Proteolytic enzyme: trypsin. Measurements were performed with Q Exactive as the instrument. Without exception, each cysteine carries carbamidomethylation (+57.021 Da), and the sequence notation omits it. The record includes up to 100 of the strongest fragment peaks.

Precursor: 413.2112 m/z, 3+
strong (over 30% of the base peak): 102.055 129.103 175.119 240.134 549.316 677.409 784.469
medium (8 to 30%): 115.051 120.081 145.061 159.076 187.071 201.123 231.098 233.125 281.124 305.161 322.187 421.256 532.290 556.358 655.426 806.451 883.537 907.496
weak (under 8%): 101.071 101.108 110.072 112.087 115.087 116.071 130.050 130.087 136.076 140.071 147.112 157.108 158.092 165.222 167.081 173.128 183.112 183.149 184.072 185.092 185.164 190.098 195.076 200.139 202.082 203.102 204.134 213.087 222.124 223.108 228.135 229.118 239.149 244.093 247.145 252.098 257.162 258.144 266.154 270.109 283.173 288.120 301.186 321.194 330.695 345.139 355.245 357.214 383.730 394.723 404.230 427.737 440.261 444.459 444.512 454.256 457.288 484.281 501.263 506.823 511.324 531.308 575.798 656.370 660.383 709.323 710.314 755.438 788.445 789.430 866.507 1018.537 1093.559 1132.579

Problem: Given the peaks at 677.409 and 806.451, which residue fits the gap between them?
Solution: They sit 129.042 apart, and that matches glutamate (E) (residue mass 129.043).

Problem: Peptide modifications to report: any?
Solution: Negative.

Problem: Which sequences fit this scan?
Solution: SGGETEKQVFR [0.99]

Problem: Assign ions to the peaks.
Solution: [(175.119, "y(1)"), (322.187, "y(2)"), (421.256, "y(3)"), (549.316, "y(4)"), (677.409, "y(5)"), (806.451, "y(6)"), (907.496, "y(7)"), (454.256, "y(7)++"), (1093.559, "y(9)"), (575.798, "y(10)++"), (145.061, "b(2)"), (202.082, "b(3)"), (157.108, "y(1)-H2O"), (158.092, "y(1)-NH3"), (305.161, "y(2)-NH3"), (404.230, "y(3)-NH3"), (531.308, "y(4)-H2O"), (532.290, "y(4)-NH3"), (660.383, "y(5)-NH3"), (330.695, "y(5)-NH3++"), (788.445, "y(6)-H2O"), (789.430, "y(6)-NH3"), (394.723, "y(6)-H2O++"), (1018.537, "y(8)-H2O"), (1132.579, "y(10)-H2O"), (184.072, "b(3)-H2O"), (244.093, "internal GGE"), (270.109, "internal GET-H2O"), (288.120, "internal GET"), (345.139, "internal GGET"), (101.071, "immonium Q"), (101.108, "immonium K"), (102.055, "immonium E"), (112.087, "immonium R-NH3"), (120.081, "immonium F")]
Likely co-fragmented peptide: VEKVEVVRPGK/3 at m/z 413.92, with y(1) 147.112, y(2) 204.134, b(2) 229.118, y(3) 301.186, b(3) 357.214, y(4) 457.288, y(5) 556.358, y(6) 655.426, y(7) 784.469, y(8) 883.537